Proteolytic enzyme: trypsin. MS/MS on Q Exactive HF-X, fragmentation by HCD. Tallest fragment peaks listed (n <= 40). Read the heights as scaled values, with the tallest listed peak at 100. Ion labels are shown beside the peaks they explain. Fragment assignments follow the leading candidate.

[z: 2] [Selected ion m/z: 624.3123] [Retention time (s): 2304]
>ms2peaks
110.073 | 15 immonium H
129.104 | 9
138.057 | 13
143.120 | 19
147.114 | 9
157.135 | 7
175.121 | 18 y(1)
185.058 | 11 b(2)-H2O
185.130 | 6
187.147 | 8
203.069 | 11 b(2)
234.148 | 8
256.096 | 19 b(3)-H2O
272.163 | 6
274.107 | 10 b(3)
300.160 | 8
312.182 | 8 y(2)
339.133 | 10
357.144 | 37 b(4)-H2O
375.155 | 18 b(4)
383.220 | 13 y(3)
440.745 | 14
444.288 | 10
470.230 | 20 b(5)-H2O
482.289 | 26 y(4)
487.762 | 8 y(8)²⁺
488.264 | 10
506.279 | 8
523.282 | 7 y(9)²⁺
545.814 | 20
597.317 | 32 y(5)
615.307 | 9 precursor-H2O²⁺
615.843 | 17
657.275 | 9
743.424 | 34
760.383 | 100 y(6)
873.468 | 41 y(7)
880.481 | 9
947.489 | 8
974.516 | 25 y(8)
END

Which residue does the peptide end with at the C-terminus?
Arginine (R).

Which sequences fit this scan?
N(+0.98)SATIYDVAHR - almost certain, 99%